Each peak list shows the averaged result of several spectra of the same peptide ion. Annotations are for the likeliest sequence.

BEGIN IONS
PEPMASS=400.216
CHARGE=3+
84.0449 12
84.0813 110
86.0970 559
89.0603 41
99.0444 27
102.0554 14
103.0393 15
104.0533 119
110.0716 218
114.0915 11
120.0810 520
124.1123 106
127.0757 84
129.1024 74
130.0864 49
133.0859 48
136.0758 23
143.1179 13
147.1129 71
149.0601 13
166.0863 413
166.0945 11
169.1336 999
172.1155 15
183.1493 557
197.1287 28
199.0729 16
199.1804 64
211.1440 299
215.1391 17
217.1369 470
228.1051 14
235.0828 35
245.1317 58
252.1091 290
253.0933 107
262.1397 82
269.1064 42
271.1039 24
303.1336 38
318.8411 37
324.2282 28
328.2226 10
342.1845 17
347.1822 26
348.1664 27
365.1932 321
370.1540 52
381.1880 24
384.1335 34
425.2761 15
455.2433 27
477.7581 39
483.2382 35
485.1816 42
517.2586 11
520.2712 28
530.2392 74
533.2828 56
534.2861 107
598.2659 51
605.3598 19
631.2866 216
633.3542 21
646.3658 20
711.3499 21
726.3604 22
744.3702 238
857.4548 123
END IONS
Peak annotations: 147.1129 y1 +K, 262.1397 y2 +D, 530.2392 y4 +MH, 631.2866 y5 +T, 744.3702 y6 +I, 857.4548 y7 +L, 477.7581 y8^2+ +P, 318.8411 y8^3+, 245.1317 b2 +LM, 342.1845 b3 +P, 129.1024 y1-H2O, 130.0864 y1-NH3, 381.1880 y3-H2O, 726.3604 y6-H2O, 217.1369 a2, 324.2282 int PLI, 328.2226 int LIT, 370.1540 int TMH, 384.1335 int MHD, 425.2761 int PLIT, 483.2382 int ITMH, 485.1816 int TMHD, 84.0813 imm K-NH3, 86.0970 imm L/I, 104.0533 imm M, 110.0716 imm H
Potential peptides:
#1 LMPLITMHDK (secure, 99%)
Modifications: none | Matched intensity: 38%

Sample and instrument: Origin (species): Escherichia coli. MS2 fragmentation method: HCD.